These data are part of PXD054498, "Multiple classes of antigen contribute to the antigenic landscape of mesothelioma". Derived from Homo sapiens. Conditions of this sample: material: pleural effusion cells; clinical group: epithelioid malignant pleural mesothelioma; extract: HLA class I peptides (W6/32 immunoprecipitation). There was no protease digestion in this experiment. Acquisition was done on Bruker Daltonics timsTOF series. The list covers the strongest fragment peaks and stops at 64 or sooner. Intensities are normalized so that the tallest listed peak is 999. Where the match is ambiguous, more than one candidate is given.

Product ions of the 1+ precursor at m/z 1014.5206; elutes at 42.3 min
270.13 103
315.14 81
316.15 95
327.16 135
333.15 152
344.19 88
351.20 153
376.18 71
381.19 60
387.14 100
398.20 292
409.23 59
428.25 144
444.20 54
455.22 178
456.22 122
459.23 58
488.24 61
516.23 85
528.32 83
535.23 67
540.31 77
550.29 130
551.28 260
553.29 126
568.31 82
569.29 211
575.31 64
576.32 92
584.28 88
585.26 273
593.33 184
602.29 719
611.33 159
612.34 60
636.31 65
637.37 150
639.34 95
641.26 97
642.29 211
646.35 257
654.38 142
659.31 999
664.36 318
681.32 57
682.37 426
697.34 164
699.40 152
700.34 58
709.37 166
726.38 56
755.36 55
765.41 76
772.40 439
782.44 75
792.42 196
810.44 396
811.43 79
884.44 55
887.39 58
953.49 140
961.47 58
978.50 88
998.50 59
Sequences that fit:
- ELLGPTAQW | 0.99
Mass error: -4.8 ppm
Matched intensity: 54%
Backbone bonds with an ion: 6 of 8
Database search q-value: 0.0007
Source protein: Lymphocyte-specific protein 1 (LSP1, P33241)
Peaks accounted for:
270.13 103 ?
315.14 81 y(2)-18
316.15 95 ?
327.16 135 int(GPTA)
333.15 152 y(2)
344.19 88 ?
351.20 153 ?
376.18 71 ?
381.19 60 ?
387.14 100 ?
398.20 292 int(PTAQ)
409.23 59 ?
428.25 144 ?
444.20 54 ?
455.22 178 ?
456.22 122 ?
459.23 58 ?
488.24 61 ?
516.23 85 ?
528.32 83 ?
535.23 67 ?
540.31 77 ?
550.29 130 ?
551.28 260 ?
553.29 126 ?
568.31 82 ?
569.29 211 ?
575.31 64 ?
576.32 92 ?
584.28 88 y(5)-18
585.26 273 y(5)-17
593.33 184 b(6)-18
602.29 719 y(5)
611.33 159 b(6)
612.34 60 ?
636.31 65 ?
637.37 150 ?
639.34 95 ?
641.26 97 ?
642.29 211 y(6)-17
646.35 257 ?
654.38 142 a(7)
659.31 999 y(6)
664.36 318 b(7)-18
681.32 57 ?
682.37 426 b(7)
697.34 164 ?
699.40 152 ?
700.34 58 ?
709.37 166 ?
726.38 56 ?
755.36 55 y(7)-17
765.41 76 ?
772.40 439 y(7)
782.44 75 a(8)
792.42 196 b(8)-18
810.44 396 b(8)
811.43 79 b(8) isotope
884.44 55 ?
887.39 58 ?
953.49 140 ?
961.47 58 ?
978.50 88 ?
998.50 59 ?